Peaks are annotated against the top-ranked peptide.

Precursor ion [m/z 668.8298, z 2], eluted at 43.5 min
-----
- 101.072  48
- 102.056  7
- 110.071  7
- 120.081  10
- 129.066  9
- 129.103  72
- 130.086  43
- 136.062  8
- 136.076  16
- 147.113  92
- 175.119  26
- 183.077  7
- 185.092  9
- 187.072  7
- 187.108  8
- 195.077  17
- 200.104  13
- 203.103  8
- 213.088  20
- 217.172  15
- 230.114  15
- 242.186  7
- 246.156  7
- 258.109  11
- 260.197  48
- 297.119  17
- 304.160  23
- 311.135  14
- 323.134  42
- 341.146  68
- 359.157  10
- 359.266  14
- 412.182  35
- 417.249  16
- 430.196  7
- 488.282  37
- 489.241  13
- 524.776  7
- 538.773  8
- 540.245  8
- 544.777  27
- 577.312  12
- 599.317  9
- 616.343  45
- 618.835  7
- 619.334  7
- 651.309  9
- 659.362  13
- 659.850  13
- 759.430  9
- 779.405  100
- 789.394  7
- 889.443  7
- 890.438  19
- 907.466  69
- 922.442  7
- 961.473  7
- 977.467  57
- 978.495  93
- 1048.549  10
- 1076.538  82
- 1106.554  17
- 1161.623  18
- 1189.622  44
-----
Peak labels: {"101.072": "imm Q", "102.056": "a1", "136.076": "imm Y", "175.119": "y1", "200.104": "internal QA", "203.103": "a2", "213.088": "b2-H2O", "230.114": "internal TQ", "304.160": "y2", "341.146": "b3-H2O", "359.157": "b3", "412.182": "b4-H2O", "417.249": "y3", "430.196": "b4", "488.282": "y4", "540.245": "b5-H2O", "544.777": "y9-H2O(2+)", "599.317": "y5-NH3", "616.343": "y5", "779.405": "y6", "889.443": "y7-H2O", "890.438": "y7-NH3", "907.466": "y7", "961.473": "y8-NH3", "978.495": "y8", "1106.554": "y9"}
Hits:
1) ETQAQYQALER, very high, 99%
Elemental formula: C56H89N17O21 | Precursor error: +2.4 ppm | Intensity explained: 49% | Bond coverage: 9 of 10 | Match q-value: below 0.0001 | Protein match: Neurabin-2 (Ppp1r9b, Q6R891) | Position in protein: 743-753 | Organism: Mus musculus | Measured neutral mass: 1335.645 Da | Stretches of unproven order: E1-T2

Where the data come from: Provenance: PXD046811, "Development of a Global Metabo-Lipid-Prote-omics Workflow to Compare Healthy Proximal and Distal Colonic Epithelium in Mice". The material is from Mus musculus. Recorded for this sample: genotype: wild type; health: healthy. The proteins were cleaved with trypsin. Run on Q Exactive HF-X, fragmented with HCD.